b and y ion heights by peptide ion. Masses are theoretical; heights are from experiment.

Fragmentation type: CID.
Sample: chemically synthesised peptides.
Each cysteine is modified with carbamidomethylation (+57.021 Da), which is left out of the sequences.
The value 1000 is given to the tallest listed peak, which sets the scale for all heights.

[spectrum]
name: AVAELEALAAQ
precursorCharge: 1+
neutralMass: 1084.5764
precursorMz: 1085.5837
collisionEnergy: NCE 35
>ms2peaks
(613.3192, 20) b6
(684.3563, 70) b7
(797.4404, 310) b8
(868.4775, 810) b9
(939.5146, 1000) b10

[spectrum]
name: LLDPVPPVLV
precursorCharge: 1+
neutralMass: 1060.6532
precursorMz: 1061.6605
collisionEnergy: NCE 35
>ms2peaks
(427.2915, 10) y4
(524.3442, 1000) y5
(538.3235, 10) b5
(635.3763, 110) b6
(720.4655, 110) y7
(831.4974, 220) b8
(835.4924, 110) y8
(944.5815, 310) b9

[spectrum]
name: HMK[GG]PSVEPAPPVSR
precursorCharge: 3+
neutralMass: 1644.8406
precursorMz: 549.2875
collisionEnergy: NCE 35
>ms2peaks
(229.6397, 30) y4(2+)
(256.1259, 10) b3(2+)
(262.1510, 50) y2
(269.1067, 40) b2
(278.1661, 490) y5(2+)
(304.6523, 30) b4(2+)
(313.6847, 30) y6(2+)
(348.1683, 20) b5(2+)
(361.2194, 80) y3
(362.2110, 880) y7(2+)
(397.7025, 80) b6(2+)
(426.7323, 40) y8(2+)
(458.2722, 230) y4
(462.2238, 740) b7(2+)
(476.2665, 20) y9(2+)
(511.2446, 390) b3
(555.3250, 430) y5
(568.3090, 20) y11(2+)
(594.7952, 30) b10(2+)
(608.2973, 10) b4
(626.3621, 90) y6
(643.3215, 70) b11(2+)
(692.8557, 70) b12(2+)
(695.3293, 80) b5
(723.4148, 1000) y7
(736.3718, 30) b13(2+)
(754.8981, 40) y13(2+)
(794.3978, 130) b6
(852.4574, 60) y8
(923.4404, 480) b7
(951.5258, 20) y9
(1091.5303, 60) b9

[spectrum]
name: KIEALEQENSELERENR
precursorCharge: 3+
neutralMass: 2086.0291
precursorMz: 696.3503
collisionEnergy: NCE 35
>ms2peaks
(287.6564, 20) y4(2+)
(289.1619, 40) y2
(371.2289, 20) b3
(408.7198, 20) y6(2+)
(442.2660, 10) b4
(555.3501, 30) b5
(574.3056, 80) y4
(638.2998, 40) y10(2+)
(684.3926, 50) b6
(702.3291, 50) y11(2+)
(766.8504, 190) y12(2+)
(823.3925, 190) y13(2+)
(858.9110, 340) y14(2+)
(899.9445, 110) b15(2+)
(923.4323, 1000) y15(2+)
(941.4938, 10) b8
(979.9743, 690) y16(2+)

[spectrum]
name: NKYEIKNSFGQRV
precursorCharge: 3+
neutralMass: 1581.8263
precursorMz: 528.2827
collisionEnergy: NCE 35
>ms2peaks
(243.1452, 88) b2
(274.1874, 12) y2
(303.6715, 12) y5(2+)
(388.7187, 50) b6(2+)
(402.2459, 25) y3
(404.2090, 50) y7(2+)
(406.2085, 100) b3
(445.7402, 38) b7(2+)
(459.2674, 375) y4
(468.2565, 175) y8(2+)
(489.2562, 188) b8(2+)
(535.2511, 75) b4
(562.7904, 50) b9(2+)
(589.3198, 288) y10(2+)
(606.3358, 225) y5
(648.3351, 162) b5
(670.8515, 1000) y11(2+)
(693.3679, 250) y6
(733.3810, 12) b12(2+)
(734.8990, 25) y12(2+)
(776.4301, 88) b6
(807.4108, 325) y7
(935.5057, 25) y8

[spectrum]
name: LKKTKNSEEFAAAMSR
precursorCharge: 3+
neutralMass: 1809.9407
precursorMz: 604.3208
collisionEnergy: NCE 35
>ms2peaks
(175.1190, 10) y1
(197.0994, 10) y3(2+)
(242.1863, 60) b2
(262.1510, 20) y2
(370.2813, 10) b3
(377.1892, 20) y7(2+)
(393.1915, 80) y3
(400.7531, 10) b7(2+)
(464.2286, 200) y4
(465.2744, 130) b8(2+)
(471.3289, 20) b4
(529.7957, 130) b9(2+)
(535.2657, 380) y5
(638.8484, 210) b11(2+)
(670.8168, 50) y12(2+)
(674.3670, 270) b12(2+)
(709.8856, 150) b13(2+)
(713.4669, 20) b6
(721.3406, 210) y13(2+)
(753.3712, 170) y7
(775.4058, 50) b14(2+)
(785.3881, 1000) y14(2+)
(800.4988, 10) b7
(818.9218, 50) b15(2+)
(849.4356, 20) y15(2+)
(882.4138, 80) y8
(929.5414, 20) b8
(1058.5841, 20) b9
(1098.4884, 10) y10

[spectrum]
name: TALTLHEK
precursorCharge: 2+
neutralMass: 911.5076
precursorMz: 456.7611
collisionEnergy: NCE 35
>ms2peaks
(147.1128, 40) y1
(173.0921, 320) b2
(276.1554, 110) y2
(286.1761, 140) b3
(370.7187, 670) y6(2+)
(383.7083, 20) b7(2+)
(387.2238, 70) b4
(406.2372, 160) y7(2+)
(413.2143, 220) y3
(500.3079, 30) b5
(526.2984, 220) y4
(627.3461, 650) y5
(637.3668, 170) b6
(740.4301, 1000) y6
(766.4094, 140) b7
(811.4672, 20) y7

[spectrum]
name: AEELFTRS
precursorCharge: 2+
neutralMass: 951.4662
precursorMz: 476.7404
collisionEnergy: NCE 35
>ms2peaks
(201.0870, 260) b2
(255.6372, 10) y4(2+)
(262.1510, 80) y2
(330.1296, 170) b3
(363.1987, 250) y3
(376.7005, 40) y6(2+)
(424.2191, 1000) b7(2+)
(441.2218, 30) y7(2+)
(443.2137, 270) b4
(510.2671, 520) y4
(590.2820, 130) b5
(623.3511, 240) y5
(691.3297, 40) b6
(752.3937, 410) y6
(847.4308, 100) b7

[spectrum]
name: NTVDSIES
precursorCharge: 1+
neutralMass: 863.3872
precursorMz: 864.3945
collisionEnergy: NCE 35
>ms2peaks
(315.1663, 46) b3
(430.1932, 138) b4
(517.2253, 169) b5
(550.2355, 123) y5
(630.3093, 692) b6
(649.3039, 138) y6
(750.3516, 31) y7
(759.3519, 1000) b7

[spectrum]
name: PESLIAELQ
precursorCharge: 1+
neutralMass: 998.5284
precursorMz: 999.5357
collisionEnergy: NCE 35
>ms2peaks
(314.1347, 60) b3
(427.2187, 120) b4
(540.3028, 230) b5
(573.3243, 20) y5
(611.3399, 130) b6
(686.4083, 20) y6
(740.3825, 590) b7
(773.4404, 30) y7
(853.4666, 1000) b8

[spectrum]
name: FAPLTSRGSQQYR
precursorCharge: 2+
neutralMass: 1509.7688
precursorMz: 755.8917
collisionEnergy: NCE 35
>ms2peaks
(219.1128, 16) b2
(316.1656, 32) b3
(338.1823, 81) y2
(429.2496, 32) b4
(447.7307, 48) y7(2+)
(466.2408, 81) y3
(491.2467, 81) y8(2+)
(530.2973, 32) b5
(541.7705, 97) y9(2+)
(587.3042, 32) b11(2+)
(594.2994, 113) y4
(598.3126, 32) y10(2+)
(617.3293, 97) b6
(646.8389, 887) y11(2+)
(668.8359, 16) b12(2+)
(681.3315, 161) y5
(682.3575, 242) y12(2+)
(738.3529, 1000) y6
(773.4304, 177) b7
(830.4519, 32) b8
(894.4540, 16) y7
(917.4839, 65) b9
(981.4861, 32) y8
(1045.5425, 129) b10
(1082.5337, 16) y9
(1173.6011, 177) b11
(1292.6705, 48) y11
(1336.6644, 387) b12

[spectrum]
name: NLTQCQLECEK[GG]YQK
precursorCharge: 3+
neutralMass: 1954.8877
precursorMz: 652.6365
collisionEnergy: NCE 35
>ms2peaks
(228.1343, 50) b2
(329.1819, 10) b3
(438.2347, 20) y3
(485.2266, 50) y6(2+)
(549.7479, 20) y7(2+)
(606.2899, 20) y8(2+)
(617.2712, 20) b5
(680.3726, 20) y4
(745.3298, 10) b6
(750.3345, 110) y10(2+)
(814.3638, 160) y11(2+)
(841.3691, 10) b12(2+)
(858.4138, 20) b7
(864.8876, 1000) y12(2+)
(905.3984, 50) b13(2+)
(969.4459, 30) y6
(987.4564, 20) b8